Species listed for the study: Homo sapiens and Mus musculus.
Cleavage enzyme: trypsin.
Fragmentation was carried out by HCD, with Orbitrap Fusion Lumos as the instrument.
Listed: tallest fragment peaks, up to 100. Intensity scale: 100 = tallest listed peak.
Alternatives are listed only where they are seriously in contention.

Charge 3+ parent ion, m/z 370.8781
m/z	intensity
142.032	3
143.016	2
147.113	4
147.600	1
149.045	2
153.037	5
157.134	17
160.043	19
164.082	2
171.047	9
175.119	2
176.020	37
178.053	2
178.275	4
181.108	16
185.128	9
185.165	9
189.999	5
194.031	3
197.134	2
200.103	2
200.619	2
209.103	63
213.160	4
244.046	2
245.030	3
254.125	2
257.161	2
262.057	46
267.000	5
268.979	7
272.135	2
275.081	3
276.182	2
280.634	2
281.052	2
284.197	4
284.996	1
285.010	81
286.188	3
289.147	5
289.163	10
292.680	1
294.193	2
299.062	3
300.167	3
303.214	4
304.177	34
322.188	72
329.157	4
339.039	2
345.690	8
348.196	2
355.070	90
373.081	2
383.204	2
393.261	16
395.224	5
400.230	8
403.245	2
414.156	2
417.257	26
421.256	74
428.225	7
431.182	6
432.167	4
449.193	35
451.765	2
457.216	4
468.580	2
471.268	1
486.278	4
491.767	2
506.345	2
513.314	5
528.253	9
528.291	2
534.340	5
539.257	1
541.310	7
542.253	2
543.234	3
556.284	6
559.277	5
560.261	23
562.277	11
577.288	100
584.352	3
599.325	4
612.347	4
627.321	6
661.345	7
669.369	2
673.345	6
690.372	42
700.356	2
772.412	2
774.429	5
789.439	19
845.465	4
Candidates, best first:
1. HAIVIC(+57.02)NRK (almost certain)
PTMs: carbamidomethylation on C6
Calculated mass: 1109.6128 Da
Precursor error: -0.3 ppm
Intensity explained: 54%
Backbone bonds with an ion: 7 of 8
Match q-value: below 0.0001
Peak assignments:
147.11 y1
157.13 int(AI-CO)
181.11 a2
185.13 int(AI)
185.17 int(IV-CO)
200.62 y3-NH3^2+
209.10 b2
213.16 int(IV)
275.08 int(C(+57.02)N)
280.63 y4-NH3^2+
284.20 int(AIV)
286.19 y2-NH3
289.15 y4^2+
294.19 a3
303.21 y2
304.18 b3-H2O
322.19 b3
345.69 y5^2+
393.26 a4
395.22 y6^2+
400.23 y3-NH3
403.25 b4-H2O
417.26 y3
421.26 b4
431.18 int(C(+57.02)NR)
451.77 y7^2+
486.28 int(IVIC(+57.02))
506.35 a5
534.34 b5
559.28 y4-H2O
560.26 y4-NH3
577.29 y4
673.35 y5-NH3
690.37 y5
772.41 y6-NH3
789.44 y6